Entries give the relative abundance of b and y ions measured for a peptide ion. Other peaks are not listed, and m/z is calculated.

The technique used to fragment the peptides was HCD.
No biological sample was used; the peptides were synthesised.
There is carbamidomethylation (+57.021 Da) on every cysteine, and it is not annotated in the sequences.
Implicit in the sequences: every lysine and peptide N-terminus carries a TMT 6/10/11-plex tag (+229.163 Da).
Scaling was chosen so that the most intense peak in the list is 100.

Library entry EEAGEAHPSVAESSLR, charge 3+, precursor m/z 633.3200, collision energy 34
945.500 100 = y(9)+
816.394 93 = b(6)+
745.357 46 = b(5)+
477.230 34 = b(7)++
848.447 25 = y(8)+
473.254 24 = y(9)++
662.347 20 = y(6)+
953.453 16 = b(7)+
761.415 14 = y(7)+
462.267 8 = y(4)+
591.310 8 = y(5)+
616.314 8 = b(4)+
175.119 7 = y(1)+
559.292 5 = b(3)+
488.255 4 = b(2)+
569.272 4 = b(9)++
359.213 3 = b(1)+
525.756 3 = b(8)++
541.783 3 = y(10)++
654.325 2 = b(11)++
718.846 2 = b(12)++
618.807 1 = b(10)++

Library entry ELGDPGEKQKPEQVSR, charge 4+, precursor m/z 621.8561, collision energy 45
644.345 100 = b(4)+
359.213 39 = b(1)+
715.373 33 = y(6)+
175.119 31 = y(1)+
614.360 24 = y(12)+++
529.318 16 = b(3)+
489.278 14 = y(4)+
472.297 11 = b(2)+
262.151 5 = y(2)+
921.036 5 = y(12)++
361.219 4 = y(3)+
798.419 4 = b(6)+
1072.631 4 = y(7)+
582.009 3 = y(11)+++
590.684 3 = b(10)+++
600.849 3 = y(8)++
642.864 3 = b(8)++
706.893 3 = b(9)++
927.462 3 = b(7)+
519.987 2 = y(9)+++
536.819 2 = y(7)++
618.321 2 = y(5)+
666.049 2 = b(12)+++
872.510 2 = y(11)++
1200.690 2 = y(8)+
358.215 1 = y(7)+++
708.735 1 = b(13)+++
709.404 1 = y(15)+++
779.477 1 = y(9)++

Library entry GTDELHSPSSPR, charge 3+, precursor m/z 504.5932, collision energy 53
503.266 100 = b(3)+
632.309 41 = b(4)+
543.289 14 = y(5)+
175.119 13 = y(1)+
272.172 9 = y(2)+
388.239 9 = b(2)+
446.236 7 = y(4)+
630.321 7 = y(6)+
287.192 6 = b(1)+
745.393 4 = b(5)+
359.204 3 = y(3)+
613.294 1 = y(11)++
767.379 1 = y(7)+

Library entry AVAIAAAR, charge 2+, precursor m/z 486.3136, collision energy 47
471.313 100 = b(3)+
175.119 97 = y(1)+
584.397 52 = b(4)+
301.207 48 = b(1)+
400.276 44 = b(2)+
655.434 31 = b(5)+
317.193 19 = y(3)+
388.230 12 = y(4)+
572.352 12 = y(6)+
246.156 10 = y(2)+
501.314 8 = y(5)+
671.420 8 = y(7)+
726.471 5 = b(6)+

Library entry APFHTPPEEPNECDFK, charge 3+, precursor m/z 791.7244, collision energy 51
301.207 100 = b(1)+
545.328 66 = b(3)+
398.260 34 = b(2)+
376.276 22 = y(1)+
523.344 22 = y(2)+
682.387 7 = b(4)+
638.371 6 = y(3)+
798.402 4 = y(4)+
341.697 3 = b(4)++
392.221 3 = b(5)++

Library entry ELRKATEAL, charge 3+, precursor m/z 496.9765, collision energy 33
565.858 100 = y(8)++
359.213 51 = b(1)+
132.102 36 = y(1)+
203.139 22 = y(2)+
643.895 15 = b(7)++
509.316 11 = y(7)++
679.414 10 = b(8)++
861.524 7 = y(6)+
314.703 6 = b(3)++

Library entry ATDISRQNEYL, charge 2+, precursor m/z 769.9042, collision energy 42
517.282 100 = b(3)+
630.366 38 = b(4)+
1022.527 30 = y(8)+
301.207 24 = b(1)+
717.398 24 = b(5)+
909.442 21 = y(7)+
622.825 12 = b(9)++
437.253 11 = b(6)++
402.255 10 = b(2)+
295.165 8 = y(2)+
1238.601 8 = y(10)+
558.304 6 = b(8)++
132.102 5 = y(1)+
1137.553 5 = y(9)+
704.357 4 = b(10)++
455.225 3 = y(7)++
822.410 3 = y(6)+
873.499 3 = b(6)+
666.309 2 = y(5)+
501.283 1 = b(7)++